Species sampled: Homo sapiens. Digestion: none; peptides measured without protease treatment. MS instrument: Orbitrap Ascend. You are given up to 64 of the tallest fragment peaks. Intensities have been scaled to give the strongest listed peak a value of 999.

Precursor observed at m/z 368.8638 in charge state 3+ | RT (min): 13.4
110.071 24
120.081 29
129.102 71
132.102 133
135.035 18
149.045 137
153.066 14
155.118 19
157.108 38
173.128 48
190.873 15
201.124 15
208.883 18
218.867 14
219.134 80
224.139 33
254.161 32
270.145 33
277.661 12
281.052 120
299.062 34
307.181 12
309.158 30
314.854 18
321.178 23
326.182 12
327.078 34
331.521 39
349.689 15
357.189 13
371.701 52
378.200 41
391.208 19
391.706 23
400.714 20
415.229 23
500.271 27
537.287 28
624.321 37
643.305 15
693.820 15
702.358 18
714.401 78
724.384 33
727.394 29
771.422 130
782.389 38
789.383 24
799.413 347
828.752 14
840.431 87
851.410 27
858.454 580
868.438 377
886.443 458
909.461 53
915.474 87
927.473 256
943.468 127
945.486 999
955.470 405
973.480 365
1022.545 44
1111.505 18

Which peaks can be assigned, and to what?
y1 +L 132.102, y2 +S 219.134, y9 851.410, b2 +RP 254.161, b5 2+ +RSG 277.661, b6 2+ +S 321.178, b7 2+ +T 371.701, b8 +G 799.413, b9 +S 886.443, b10 +S 973.480, y2-H2O 201.124, b5-NH3 537.287, b6-NH3 624.321, b7-H2O 724.384, b8-NH3 782.389, b8-H2O 2+ 391.208, b9-H2O 868.438, b10-H2O 955.470, a8 771.422, a9 858.454, a10 945.486

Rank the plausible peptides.
RPRSGSTGSSL
Est. probability: 0.99